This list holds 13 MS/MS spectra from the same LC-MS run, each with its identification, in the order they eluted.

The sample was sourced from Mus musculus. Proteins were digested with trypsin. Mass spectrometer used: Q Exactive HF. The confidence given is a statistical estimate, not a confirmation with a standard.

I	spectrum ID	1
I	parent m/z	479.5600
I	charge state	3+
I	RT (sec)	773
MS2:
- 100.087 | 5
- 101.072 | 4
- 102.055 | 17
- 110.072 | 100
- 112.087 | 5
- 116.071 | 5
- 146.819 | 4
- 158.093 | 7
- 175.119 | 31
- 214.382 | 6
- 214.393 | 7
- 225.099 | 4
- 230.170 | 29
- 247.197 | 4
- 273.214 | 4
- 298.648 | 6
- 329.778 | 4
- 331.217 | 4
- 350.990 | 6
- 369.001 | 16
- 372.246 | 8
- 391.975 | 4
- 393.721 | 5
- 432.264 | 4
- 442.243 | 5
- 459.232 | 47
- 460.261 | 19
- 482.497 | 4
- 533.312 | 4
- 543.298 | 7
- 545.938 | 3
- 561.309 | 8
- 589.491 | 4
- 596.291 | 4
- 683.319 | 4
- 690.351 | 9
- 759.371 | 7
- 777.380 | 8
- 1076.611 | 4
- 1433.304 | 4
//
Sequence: (tmt)-TETESHSNM(ox)R
Estimated confidence: 99%
Organism: Mus musculus
Observed mass: 1435.658 Da
Explained peaks: 175.119 y1 +R, 331.217 b1 +(tmt)-T, 460.261 b2 +E, 561.309 b3 +T, 690.351 b4 +E, 777.380 b5 +S, 158.093 y1-NH3, 459.232 y4-CH4SO, 596.291 y5-CH4SO, 683.319 y6-CH4SO, 543.298 b3-H2O, 759.371 b5-H2O, 432.264 a2, 533.312 a3, 225.099 int SH, 102.055 Imm-E, 110.072 Imm-H, 112.087 Imm-R-NH3, 230.170 intact tag

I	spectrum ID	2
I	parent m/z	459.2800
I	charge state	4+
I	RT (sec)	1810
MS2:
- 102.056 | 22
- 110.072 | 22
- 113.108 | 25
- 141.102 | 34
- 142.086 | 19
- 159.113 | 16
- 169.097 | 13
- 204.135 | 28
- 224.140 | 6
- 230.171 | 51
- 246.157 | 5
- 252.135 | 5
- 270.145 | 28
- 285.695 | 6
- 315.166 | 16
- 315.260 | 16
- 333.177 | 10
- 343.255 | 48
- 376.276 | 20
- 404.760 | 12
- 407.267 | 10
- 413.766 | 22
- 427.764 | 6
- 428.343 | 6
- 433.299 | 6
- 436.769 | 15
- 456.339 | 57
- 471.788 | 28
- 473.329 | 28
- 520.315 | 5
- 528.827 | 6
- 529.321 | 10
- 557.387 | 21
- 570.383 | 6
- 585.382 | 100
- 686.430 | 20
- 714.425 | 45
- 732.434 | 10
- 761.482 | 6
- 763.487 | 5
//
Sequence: (tmt)-K(tmt)PEEPQPPPK(tmt)
Estimated confidence: 90%
Organism: Mus musculus
Observed mass: 1833.091 Da
Explained peaks: 376.276 y1 +K(tmt), 473.329 y2 +P, 570.383 y3 +P, 285.695 y3²⁺, 407.267 b3²⁺ +(tmt)-K(tmt)PE, 471.788 b4²⁺ +E, 520.315 b5²⁺ +P, 102.056 Imm-E, 230.171 intact tag

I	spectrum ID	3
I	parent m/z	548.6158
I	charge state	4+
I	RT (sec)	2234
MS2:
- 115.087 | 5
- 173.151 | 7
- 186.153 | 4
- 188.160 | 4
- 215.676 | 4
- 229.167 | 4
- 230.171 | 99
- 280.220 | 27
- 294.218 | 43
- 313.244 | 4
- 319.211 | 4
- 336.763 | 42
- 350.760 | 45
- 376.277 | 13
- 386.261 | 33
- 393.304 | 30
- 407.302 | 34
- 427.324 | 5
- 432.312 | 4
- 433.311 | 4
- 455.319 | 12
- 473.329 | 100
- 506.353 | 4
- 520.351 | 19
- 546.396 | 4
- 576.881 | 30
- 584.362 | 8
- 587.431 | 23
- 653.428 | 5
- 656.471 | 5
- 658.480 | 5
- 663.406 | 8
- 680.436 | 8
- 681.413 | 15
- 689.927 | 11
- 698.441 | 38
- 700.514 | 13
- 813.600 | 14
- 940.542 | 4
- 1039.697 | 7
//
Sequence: (tmt)-K(tmt)LLPEPK(tmt)PQPK(tmt)
Estimated confidence: 99%
Organism: Mus musculus
Observed mass: 2190.434 Da
Explained peaks: 376.277 y1 +K(tmt), 473.329 y2 +P, 698.441 y4 +PQ, 576.881 y6²⁺ +PK(tmt), 689.927 y8²⁺ +PE, 587.431 b1 +(tmt)-K(tmt), 294.218 b1²⁺, 700.514 b2 +L, 350.760 b2²⁺, 813.600 b3 +L, 407.302 b3²⁺, 1039.697 b5 +PE, 520.351 b5²⁺, 455.319 y2-H2O, 584.362 y3-NH3, 681.413 y4-NH3, 230.171 intact tag

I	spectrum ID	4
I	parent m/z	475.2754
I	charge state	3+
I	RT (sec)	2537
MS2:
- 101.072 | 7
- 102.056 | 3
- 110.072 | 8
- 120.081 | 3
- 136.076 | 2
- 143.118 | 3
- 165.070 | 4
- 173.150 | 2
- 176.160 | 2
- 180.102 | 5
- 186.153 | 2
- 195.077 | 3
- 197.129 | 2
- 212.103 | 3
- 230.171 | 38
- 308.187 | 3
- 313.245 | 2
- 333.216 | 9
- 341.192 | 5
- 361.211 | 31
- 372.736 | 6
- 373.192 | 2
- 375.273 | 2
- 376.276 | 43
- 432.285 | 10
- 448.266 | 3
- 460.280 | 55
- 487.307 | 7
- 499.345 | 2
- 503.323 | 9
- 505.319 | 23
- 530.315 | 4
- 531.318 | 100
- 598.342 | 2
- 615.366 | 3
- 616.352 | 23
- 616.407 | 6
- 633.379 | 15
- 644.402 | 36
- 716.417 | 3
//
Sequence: (tmt)-MVALM(ox)QEK(tmt)
Estimated confidence: 99%
Observed mass: 1422.804 Da
Explained peaks: 376.276 y1 +K(tmt), 505.319 y2 +E, 633.379 y3 +Q, 361.211 b1 +(tmt)-M, 460.280 b2 +V, 531.318 b3 +A, 644.402 b4 +L, 487.307 y2-H2O, 615.366 y3-H2O, 616.352 y3-NH3, 308.187 y3-H2O²⁺, 716.417 y4-CH4SO, 333.216 a1, 432.285 a2, 503.323 a3, 616.407 a4, 101.072 Imm-Q, 102.056 Imm-E, 230.171 intact tag

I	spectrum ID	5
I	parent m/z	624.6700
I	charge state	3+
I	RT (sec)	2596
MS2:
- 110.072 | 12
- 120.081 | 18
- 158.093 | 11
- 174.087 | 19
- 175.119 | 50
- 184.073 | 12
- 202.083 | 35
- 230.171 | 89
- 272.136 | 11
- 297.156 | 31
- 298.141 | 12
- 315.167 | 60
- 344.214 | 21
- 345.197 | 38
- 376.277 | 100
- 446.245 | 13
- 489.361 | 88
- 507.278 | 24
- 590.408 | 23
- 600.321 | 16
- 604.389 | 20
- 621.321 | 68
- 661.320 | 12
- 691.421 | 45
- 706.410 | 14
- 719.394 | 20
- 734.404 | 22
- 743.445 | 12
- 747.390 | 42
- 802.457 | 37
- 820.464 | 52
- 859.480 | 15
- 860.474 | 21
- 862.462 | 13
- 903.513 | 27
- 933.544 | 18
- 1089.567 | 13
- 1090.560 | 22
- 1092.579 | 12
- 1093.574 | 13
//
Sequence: (tmt)-NYNLQM(ox)SGETLK(tmt)
Estimated confidence: 99%
Organism: Mus musculus
Observed mass: 1870.988 Da
Explained peaks: 376.277 y1 +K(tmt), 489.361 y2 +L, 590.408 y3 +T, 344.214 b1 +(tmt)-N, 507.278 b2 +Y, 621.321 b3 +N, 734.404 b4 +L, 862.462 b5 +Q, 706.410 a4, 230.171 intact tag
Likely interfering peptide: (tmt)-DTPGFIVNR (2+), giving 175.119 y1, 446.245 b2, 600.321 b4, 747.390 b5, 802.457 y7, 860.474 b6

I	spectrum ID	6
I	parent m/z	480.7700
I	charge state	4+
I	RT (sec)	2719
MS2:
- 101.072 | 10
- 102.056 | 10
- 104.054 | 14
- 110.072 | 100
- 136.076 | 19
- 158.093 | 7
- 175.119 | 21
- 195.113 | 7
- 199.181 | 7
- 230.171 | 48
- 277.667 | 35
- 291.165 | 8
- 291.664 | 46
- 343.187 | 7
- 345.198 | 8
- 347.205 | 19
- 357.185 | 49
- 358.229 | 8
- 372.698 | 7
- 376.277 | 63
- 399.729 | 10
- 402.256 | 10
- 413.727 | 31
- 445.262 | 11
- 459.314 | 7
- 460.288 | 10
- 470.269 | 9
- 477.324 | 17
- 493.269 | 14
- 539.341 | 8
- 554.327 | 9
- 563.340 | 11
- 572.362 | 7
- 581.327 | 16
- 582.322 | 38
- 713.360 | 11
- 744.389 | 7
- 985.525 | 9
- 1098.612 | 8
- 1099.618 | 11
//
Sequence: (tmt)-QSHMLLIEDM(ox)TK(tmt)
Estimated confidence: 90%
Organism: Mus musculus
Observed mass: 1919.051 Da
Explained peaks: 376.277 y1 +K(tmt), 477.324 y2 +T, 358.229 b1 +(tmt)-Q, 445.262 b2 +S, 582.322 b3 +H, 291.664 b3²⁺, 713.360 b4 +M, 357.185 b4²⁺, 413.727 b5²⁺ +L, 470.269 b6²⁺ +L, 459.314 y2-H2O, 554.327 a3, 101.072 Imm-Q, 102.056 Imm-E, 104.054 Imm-M, 110.072 Imm-H, 230.171 intact tag

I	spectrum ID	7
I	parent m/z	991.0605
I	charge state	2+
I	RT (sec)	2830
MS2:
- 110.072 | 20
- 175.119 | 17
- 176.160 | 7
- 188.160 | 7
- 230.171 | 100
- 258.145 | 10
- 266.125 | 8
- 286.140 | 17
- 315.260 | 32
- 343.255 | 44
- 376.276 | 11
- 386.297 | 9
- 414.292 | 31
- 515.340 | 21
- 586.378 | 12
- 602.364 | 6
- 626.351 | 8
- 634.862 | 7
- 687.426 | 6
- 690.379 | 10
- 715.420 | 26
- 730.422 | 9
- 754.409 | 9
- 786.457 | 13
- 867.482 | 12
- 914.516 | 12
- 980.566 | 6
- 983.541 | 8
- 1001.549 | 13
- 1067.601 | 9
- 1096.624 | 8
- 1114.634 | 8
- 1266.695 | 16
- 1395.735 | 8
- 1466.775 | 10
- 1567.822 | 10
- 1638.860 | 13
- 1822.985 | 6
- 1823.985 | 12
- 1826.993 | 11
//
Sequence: (tmt)-LATAEAQSLHQQVLSR
Estimated confidence: 99%
Organism: Mus musculus
Observed mass: 1980.106 Da
Explained peaks: 175.119 y1 +R, 602.364 y5, 730.422 y6 +Q, 867.482 y7 +H, 980.566 y8 +L, 1067.601 y9 +S, 1266.695 y11 +AQ, 1395.735 y12 +E, 1466.775 y13 +A, 1567.822 y14 +T, 1638.860 y15 +A, 343.255 b1 +(tmt)-L, 414.292 b2 +A, 515.340 b3 +T, 586.378 b4 +A, 715.420 b5 +E, 786.457 b6 +A, 914.516 b7 +Q, 1001.549 b8 +S, 1114.634 b9 +L, 626.351 b10²⁺ +H, 690.379 b11²⁺ +Q, 754.409 b12²⁺ +Q, 983.541 b8-H2O, 1096.624 b9-H2O, 315.260 a1, 386.297 a2, 687.426 a5, 266.125 int HQ, 110.072 Imm-H, 230.171 intact tag

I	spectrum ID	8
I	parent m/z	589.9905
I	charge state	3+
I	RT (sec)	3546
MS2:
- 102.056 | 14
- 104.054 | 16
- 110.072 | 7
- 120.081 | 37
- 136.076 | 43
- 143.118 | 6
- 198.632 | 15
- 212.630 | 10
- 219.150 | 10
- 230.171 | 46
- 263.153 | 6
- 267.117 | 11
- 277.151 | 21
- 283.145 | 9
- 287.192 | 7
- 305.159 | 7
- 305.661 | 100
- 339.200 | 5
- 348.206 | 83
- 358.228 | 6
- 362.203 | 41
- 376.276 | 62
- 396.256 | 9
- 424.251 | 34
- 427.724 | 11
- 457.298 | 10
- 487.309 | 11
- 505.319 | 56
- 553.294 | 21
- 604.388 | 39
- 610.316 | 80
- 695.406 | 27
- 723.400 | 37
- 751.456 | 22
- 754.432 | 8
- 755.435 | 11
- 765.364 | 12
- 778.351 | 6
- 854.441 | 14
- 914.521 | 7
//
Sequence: (tmt)-GHEGIMYFVEK(tmt)
Estimated confidence: 99%
Organism: Mus musculus
Observed mass: 1766.950 Da
Explained peaks: 376.276 y1 +K(tmt), 505.319 y2 +E, 604.388 y3 +V, 751.456 y4 +F, 914.521 y5 +Y, 287.192 b1 +(tmt)-G, 424.251 b2 +H, 212.630 b2²⁺, 553.294 b3 +E, 277.151 b3²⁺, 610.316 b4 +G, 305.661 b4²⁺, 723.400 b5 +I, 362.203 b5²⁺, 854.441 b6 +M, 427.724 b6²⁺, 487.309 y2-H2O, 396.256 a2, 695.406 a5, 102.056 Imm-E, 104.054 Imm-M, 110.072 Imm-H, 120.081 Imm-F, 136.076 Imm-Y, 230.171 intact tag

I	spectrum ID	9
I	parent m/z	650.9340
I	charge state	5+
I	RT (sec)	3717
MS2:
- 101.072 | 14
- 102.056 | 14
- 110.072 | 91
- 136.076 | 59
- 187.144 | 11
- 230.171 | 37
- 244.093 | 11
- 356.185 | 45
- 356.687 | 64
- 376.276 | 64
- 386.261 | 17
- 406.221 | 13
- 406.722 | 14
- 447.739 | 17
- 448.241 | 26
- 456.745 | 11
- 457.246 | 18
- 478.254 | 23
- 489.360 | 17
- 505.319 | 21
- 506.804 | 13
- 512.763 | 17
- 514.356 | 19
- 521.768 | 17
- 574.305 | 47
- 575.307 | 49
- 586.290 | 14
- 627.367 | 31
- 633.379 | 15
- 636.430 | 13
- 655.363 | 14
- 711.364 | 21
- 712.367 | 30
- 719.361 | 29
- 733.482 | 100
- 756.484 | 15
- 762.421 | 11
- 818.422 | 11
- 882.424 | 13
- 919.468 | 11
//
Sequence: (tmt)-M(ox)TPSGYTLDQC(cam)IQTGVDNPGHPFIK(tmt)
Estimated confidence: 90%
Organism: Mus musculus
Observed mass: 3249.634 Da
Explained peaks: 376.276 y1 +K(tmt), 489.360 y2 +I, 636.430 y3 +F, 733.482 y4 +P, 478.254 b2 +(tmt)-M(ox)T, 575.307 b3 +P, 719.361 b5 +SG, 882.424 b6 +Y, 655.363 b5-CH4SO, 818.422 b6-CH4SO, 919.468 b7-CH4SO, 244.093 int DQ, 101.072 Imm-Q, 110.072 Imm-H, 136.076 Imm-Y, 230.171 intact tag

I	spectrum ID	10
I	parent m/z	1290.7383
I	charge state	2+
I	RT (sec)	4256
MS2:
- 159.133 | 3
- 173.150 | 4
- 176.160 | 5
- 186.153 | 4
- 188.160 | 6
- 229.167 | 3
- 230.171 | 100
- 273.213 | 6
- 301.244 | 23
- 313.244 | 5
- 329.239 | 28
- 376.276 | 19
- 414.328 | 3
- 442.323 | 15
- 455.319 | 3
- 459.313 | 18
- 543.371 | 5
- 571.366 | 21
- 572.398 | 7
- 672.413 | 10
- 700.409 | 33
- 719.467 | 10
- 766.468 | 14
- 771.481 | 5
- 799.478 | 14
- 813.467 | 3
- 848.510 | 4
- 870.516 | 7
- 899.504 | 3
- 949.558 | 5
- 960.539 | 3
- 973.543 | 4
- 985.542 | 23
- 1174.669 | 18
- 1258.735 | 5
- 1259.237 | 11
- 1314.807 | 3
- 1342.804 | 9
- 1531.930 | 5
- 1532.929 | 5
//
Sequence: (tmt)-VLEEVADK(tmt)PQTEFLM(ox)K(tmt)
Estimated confidence: 99%
Organism: Mus musculus
Observed mass: 2579.462 Da
Explained peaks: 376.276 y1 +K(tmt), 329.239 b1 +(tmt)-V, 442.323 b2 +L, 571.366 b3 +E, 700.409 b4 +E, 799.478 b5 +V, 870.516 b6 +A, 985.542 b7 +D, 1342.804 b8 +K(tmt), 899.504 b12²⁺, 459.313 y2-CH4SO, 572.398 y3-CH4SO, 719.467 y4-CH4SO, 848.510 y5-CH4SO, 949.558 y6-CH4SO, 1174.669 y8-CH4SO, 1531.930 y9-CH4SO, 301.244 a1, 414.328 a2, 543.371 a3, 672.413 a4, 771.481 a5, 1314.807 a8, 1258.735 p-CH4SO²⁺, 455.319 int K(tmt)P, 230.171 intact tag, 1259.237 p-CH4SO²⁺ iso1, 1532.929 y9-CH4SO iso1

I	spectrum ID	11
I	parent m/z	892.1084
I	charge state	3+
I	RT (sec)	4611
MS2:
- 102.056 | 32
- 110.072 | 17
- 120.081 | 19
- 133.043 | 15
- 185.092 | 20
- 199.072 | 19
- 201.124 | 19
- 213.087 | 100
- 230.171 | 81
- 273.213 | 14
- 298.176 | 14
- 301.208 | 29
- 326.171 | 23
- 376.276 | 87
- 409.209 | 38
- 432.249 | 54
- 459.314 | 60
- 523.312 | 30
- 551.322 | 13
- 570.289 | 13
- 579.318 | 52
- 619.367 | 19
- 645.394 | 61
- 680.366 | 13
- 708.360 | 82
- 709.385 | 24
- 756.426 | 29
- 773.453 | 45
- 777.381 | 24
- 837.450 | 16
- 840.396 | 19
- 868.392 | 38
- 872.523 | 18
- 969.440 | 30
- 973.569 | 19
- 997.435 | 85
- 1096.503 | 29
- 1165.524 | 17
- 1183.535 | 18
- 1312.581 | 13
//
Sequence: (tmt)-AMFEC(cam)EVSEPDITVQWM(ox)K(tmt)
Estimated confidence: 99%
Organism: Mus musculus
Observed mass: 2673.303 Da
Explained peaks: 376.276 y1 +K(tmt), 523.312 y2 +M(ox), 709.385 y3 +W, 837.450 y4 +Q, 301.208 b1 +(tmt)-A, 432.249 b2 +M, 579.318 b3 +F, 708.360 b4 +E, 868.392 b5 +C(cam), 997.435 b6 +E, 1096.503 b7 +V, 1183.535 b8 +S, 1312.581 b9 +E, 459.314 y2-CH4SO, 645.394 y3-CH4SO, 773.453 y4-CH4SO, 872.523 y5-CH4SO, 973.569 y6-CH4SO, 1165.524 b8-H2O, 273.213 a1, 551.322 a3, 680.366 a4, 840.396 a5, 969.440 a6, 185.092 int PD-CO, 201.124 int TV, 213.087 int PD, 326.171 int PDI, 102.056 Imm-E, 120.081 Imm-F, 133.043 Imm-C(cam), 230.171 intact tag

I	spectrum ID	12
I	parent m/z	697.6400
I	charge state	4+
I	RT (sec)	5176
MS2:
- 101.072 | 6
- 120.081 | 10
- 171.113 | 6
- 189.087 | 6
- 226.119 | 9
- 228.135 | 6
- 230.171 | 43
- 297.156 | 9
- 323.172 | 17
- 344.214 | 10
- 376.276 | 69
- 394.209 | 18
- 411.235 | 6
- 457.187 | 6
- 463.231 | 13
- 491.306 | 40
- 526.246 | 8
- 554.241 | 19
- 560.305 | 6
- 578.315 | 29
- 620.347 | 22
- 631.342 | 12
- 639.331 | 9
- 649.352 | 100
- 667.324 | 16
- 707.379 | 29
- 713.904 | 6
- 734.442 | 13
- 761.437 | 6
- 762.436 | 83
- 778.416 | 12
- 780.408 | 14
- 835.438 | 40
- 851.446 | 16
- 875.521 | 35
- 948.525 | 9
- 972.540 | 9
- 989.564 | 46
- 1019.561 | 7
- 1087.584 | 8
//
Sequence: (tmt)-NFSAIINPPQAC(cam)ILAIGASEDK(tmt)
Estimated confidence: 90%
Organism: Mus musculus
Observed mass: 2786.531 Da
Explained peaks: 376.276 y1 +K(tmt), 491.306 y2 +D, 620.347 y3 +E, 707.379 y4 +S, 778.416 y5 +A, 835.438 y6 +G, 948.525 y7 +I, 1019.561 y8 +A, 344.214 b1 +(tmt)-N, 578.315 b3 +FS, 649.352 b4 +A, 762.436 b5 +I, 875.521 b6 +I, 989.564 b7 +N, 560.305 b3-H2O, 631.342 b4-H2O, 972.540 b7-NH3, 734.442 a5, 171.113 int IG, 226.119 int PQ, 228.135 int IN, 297.156 int PQA, 323.172 int PPQ, 394.209 int PPQA, 457.187 int PQAC(cam), 554.241 int PPQAC(cam), 667.324 int PPQAC(cam)I, 101.072 Imm-Q, 120.081 Imm-F, 230.171 intact tag

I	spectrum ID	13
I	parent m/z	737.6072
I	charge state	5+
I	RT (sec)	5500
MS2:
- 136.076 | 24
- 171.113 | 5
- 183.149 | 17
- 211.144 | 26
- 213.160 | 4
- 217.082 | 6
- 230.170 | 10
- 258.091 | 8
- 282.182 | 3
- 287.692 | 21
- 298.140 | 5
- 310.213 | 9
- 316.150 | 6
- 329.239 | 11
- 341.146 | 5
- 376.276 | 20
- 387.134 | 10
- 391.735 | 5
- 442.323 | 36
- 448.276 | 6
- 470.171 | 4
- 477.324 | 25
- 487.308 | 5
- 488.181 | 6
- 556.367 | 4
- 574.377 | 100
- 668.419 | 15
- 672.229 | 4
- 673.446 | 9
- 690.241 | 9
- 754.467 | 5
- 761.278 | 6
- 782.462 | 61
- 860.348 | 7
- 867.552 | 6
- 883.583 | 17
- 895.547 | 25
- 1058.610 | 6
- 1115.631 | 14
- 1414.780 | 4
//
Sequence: (tmt)-VLPENIYGIGEPC(cam)ETSDAVLVSEVPLVPTK(tmt)
Estimated confidence: 90%
Organism: Mus musculus
Observed mass: 3683.000 Da
Explained peaks: 376.276 y1 +K(tmt), 477.324 y2 +T, 574.377 y3 +P, 287.692 y3²⁺, 673.446 y4 +V, 883.583 y6 +PL, 329.239 b1 +(tmt)-V, 442.323 b2 +L, 668.419 b4 +PE, 782.462 b5 +N, 895.547 b6 +I, 1058.610 b7 +Y, 1115.631 b8 +G, 1414.780 b11 +IGE, 556.367 y3-H2O, 754.467 a5, 867.552 a6, 171.113 int GI, 183.149 int LP-CO, 211.144 int LP, 213.160 int VL, 217.082 int SE, 258.091 int PC(cam), 298.140 int VSE-H2O, 310.213 int VPL, 316.150 int VSE, 341.146 int PEN, 387.134 int EPC(cam), 488.181 int PC(cam)ET, 690.241 int PC(cam)ETSD, 136.076 Imm-Y, 230.170 intact tag